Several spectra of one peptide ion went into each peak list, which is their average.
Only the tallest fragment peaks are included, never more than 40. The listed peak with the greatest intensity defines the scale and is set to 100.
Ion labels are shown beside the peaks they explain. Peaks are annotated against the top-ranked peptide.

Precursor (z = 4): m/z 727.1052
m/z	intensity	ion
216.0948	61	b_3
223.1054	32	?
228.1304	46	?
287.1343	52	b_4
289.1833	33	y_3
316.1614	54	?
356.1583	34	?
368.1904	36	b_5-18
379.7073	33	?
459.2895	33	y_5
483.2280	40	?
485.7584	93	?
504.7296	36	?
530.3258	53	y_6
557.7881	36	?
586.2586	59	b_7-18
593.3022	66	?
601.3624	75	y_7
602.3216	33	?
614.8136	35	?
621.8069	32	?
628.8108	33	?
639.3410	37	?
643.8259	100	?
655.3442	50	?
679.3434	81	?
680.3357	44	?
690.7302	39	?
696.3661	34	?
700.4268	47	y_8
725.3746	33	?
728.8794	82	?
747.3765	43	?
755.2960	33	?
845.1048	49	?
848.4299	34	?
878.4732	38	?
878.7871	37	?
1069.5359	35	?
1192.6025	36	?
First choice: SGAAVSMPGMMDTVLN[Deamidated]LGLN[Deamidated]DEVAAGLAAK (prob. 60%); else something unlisted (prob. 40%)

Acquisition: The sample was prepared from Zea mays. For these spectra the fragmentation method was CID.